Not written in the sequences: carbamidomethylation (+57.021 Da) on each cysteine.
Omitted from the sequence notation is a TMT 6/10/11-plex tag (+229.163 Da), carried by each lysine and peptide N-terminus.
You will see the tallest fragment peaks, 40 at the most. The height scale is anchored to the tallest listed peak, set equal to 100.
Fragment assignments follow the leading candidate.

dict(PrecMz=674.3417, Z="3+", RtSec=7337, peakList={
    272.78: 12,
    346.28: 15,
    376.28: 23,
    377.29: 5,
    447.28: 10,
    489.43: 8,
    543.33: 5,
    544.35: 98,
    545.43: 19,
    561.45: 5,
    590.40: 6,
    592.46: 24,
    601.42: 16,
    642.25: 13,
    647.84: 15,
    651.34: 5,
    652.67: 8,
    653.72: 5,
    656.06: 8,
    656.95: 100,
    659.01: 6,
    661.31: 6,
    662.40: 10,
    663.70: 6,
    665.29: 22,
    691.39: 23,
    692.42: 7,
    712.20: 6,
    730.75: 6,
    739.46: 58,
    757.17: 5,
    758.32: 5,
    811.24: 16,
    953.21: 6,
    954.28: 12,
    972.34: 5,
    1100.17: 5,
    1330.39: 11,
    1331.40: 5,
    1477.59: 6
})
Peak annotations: y1 376.28, y2 447.28, y3 544.35, y3++ 272.78, y4 691.39, y4++ 346.28, b4 712.20, b5 811.24, b8++ 601.42, b10 1477.59, b10++ 739.46, b8-H2O++ 592.46, b9-H2O++ 656.95, y1 isotope 377.29, y3 isotope 545.43, y4 isotope 692.42
Possible identities:
1) DFGYVCETEFPAK: firm
Modifications: only the fixed ones; Elemental formula: C87[13C]8H139N17[15N]2O27S; Calculated mass: 2020.0018 Da; Precursor mass error: +0.7 ppm; Explained intensity: 70%; Bond coverage: 7 of 12; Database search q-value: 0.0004

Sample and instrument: The sample originates from Homo sapiens. Cells and islets lysed, FASP digestion, TMT 11-plex labelling, offline basic pH reversed-phase fractionation into 12 fractions; nanoLC (Accucore C18, 2.5 h gradient) on Orbitrap Fusion with multi-notch SPS-MS3 quantification. Conditions of this sample: run type: fraction series; material: hiPSC-derived pancreatic endocrine cells and adult pancreatic islets (mixed in TMT pool); extract: basic pH reversed-phase peptide fraction. Proteins were proteolysed with trypsin. Acquisition details: instrument Orbitrap Fusion, fragmentation CID. Low-resolution MS/MS; allow 0.5 m/z on fragment masses.